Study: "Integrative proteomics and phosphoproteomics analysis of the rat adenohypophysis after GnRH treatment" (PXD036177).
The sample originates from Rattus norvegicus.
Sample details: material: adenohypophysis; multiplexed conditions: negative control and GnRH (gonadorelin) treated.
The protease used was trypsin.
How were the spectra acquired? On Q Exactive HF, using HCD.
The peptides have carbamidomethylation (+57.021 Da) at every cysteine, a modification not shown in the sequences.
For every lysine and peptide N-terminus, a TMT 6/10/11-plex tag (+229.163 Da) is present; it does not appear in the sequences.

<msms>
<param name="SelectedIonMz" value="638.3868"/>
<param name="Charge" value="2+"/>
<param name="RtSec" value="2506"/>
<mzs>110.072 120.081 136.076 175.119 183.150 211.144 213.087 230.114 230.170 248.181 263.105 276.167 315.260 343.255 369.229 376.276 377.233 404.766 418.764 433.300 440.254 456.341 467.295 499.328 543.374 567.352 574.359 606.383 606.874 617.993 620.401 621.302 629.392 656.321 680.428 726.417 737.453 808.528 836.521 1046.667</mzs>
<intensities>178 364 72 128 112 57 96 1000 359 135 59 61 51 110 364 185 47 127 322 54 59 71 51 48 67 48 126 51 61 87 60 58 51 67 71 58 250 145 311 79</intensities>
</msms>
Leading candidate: LLSHGVPLPN
Match probability: 0.99
Modifications: only the fixed ones; Calculated monoisotopic mass: 1274.7550 Da; Termini: one end was not made by the enzyme; Order not shown by the fragments: P9-N10
Labelled peaks: 110.072 -> H immonium, 183.150 -> internal-PL-CO, 211.144 -> internal-PL, 213.087 -> y2-NH3, 230.114 -> y2, 230.170 -> cleaved tag, 315.260 -> a1, 343.255 -> b1, 369.229 -> b5 2+, 418.764 -> b6 2+, 440.254 -> y4, 456.341 -> b2, 467.295 -> b7 2+, 543.374 -> b3, 680.428 -> b4, 737.453 -> b5, 808.528 -> a6, 836.521 -> b6, 1046.667 -> b8